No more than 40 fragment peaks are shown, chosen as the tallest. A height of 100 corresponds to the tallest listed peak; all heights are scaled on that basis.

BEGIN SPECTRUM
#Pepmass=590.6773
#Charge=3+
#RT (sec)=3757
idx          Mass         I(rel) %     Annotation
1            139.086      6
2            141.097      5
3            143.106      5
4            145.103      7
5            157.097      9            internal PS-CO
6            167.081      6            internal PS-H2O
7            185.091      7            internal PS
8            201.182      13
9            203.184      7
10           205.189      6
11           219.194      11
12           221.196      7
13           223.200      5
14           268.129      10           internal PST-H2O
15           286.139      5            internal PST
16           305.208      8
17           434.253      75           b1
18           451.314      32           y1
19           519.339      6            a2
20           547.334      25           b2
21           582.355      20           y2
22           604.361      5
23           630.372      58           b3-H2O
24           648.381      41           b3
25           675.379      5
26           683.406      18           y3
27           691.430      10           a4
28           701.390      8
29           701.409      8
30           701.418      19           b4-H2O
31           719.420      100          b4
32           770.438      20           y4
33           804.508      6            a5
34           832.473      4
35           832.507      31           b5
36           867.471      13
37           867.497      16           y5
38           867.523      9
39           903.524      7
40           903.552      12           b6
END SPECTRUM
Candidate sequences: {"[iTRAQ8plex]-EITALAPSTMK[iTRAQ8plex]": 0.99}
Modifications: an iTRAQ 8-plex tag on the N-terminus and an iTRAQ 8-plex tag on K11
Monoisotopic mass: 1769.0218 Da
Error: -6.6 ppm
Bond coverage: 10 of 10
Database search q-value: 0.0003

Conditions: The sample is from Felis catus. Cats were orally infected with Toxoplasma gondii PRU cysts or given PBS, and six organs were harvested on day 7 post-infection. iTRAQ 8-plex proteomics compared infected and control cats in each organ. Sample details: time: 7 days post-infection. The sample was digested using trypsin. Spectrometer: TripleTOF 5600.